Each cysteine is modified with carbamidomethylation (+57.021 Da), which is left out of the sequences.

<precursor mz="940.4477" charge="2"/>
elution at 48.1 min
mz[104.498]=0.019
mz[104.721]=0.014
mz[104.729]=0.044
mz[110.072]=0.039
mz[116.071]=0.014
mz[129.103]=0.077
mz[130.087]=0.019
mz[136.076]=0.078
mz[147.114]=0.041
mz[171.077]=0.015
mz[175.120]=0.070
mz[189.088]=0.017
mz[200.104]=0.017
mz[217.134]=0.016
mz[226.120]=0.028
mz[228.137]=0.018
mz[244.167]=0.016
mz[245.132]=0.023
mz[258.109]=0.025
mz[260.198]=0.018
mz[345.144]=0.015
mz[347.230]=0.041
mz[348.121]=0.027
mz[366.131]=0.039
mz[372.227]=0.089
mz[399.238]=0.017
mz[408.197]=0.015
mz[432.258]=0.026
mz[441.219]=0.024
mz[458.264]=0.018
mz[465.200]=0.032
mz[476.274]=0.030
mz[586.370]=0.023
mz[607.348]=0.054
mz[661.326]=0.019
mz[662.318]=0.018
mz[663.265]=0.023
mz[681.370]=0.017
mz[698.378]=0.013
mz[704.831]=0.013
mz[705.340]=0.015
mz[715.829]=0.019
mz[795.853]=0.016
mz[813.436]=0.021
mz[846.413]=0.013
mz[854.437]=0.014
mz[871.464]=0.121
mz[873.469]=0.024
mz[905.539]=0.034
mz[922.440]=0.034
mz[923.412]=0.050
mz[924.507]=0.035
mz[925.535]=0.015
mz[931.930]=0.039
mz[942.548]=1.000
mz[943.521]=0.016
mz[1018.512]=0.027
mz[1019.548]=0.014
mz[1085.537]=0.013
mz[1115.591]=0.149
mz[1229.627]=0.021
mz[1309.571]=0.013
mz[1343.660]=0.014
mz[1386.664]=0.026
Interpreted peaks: {"y(1)": 175.120, "y(3)": 432.258, "y(5)": 661.326, "y(7)": 871.464, "y(8)": 1018.512, "y(9)": 1115.591, "y(10)": 1229.627, "y(11)": 1343.660, "y(15) 2+": 846.413, "b(2)": 189.088, "y(7)-NH3": 854.437, "b(2)-H2O": 171.077, "b(3)-H2O": 258.109, "b(4)-H2O": 345.144, "precursor-NH3 2+": 931.930}
Putative peptide: STSSSSNNPFPLNDKER
Posterior probability: 99%
Other candidates: none
Theoretical neutral mass: 1878.8708 Da
Matched intensity: 20%
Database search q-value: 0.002
Neutral mass: 1878.881 Da
Peptide ends: one end was not made by the enzyme
Stretches of unproven order: S1-T2, P11-L12, N13-D14, K15-E16

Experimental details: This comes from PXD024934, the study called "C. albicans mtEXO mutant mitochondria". Derived from Candida albicans. Isolated mitochondria; filter-aided sample preparation with trypsin digestion on 30 kDa spin filters; LC-MS/MS on an LTQ Orbitrap Elite. Sample conditions: material: isolated mitochondria; extract: FASP trypsin digest. The protease used was trypsin. Spectra were recorded on LTQ Orbitrap Elite using HCD fragmentation.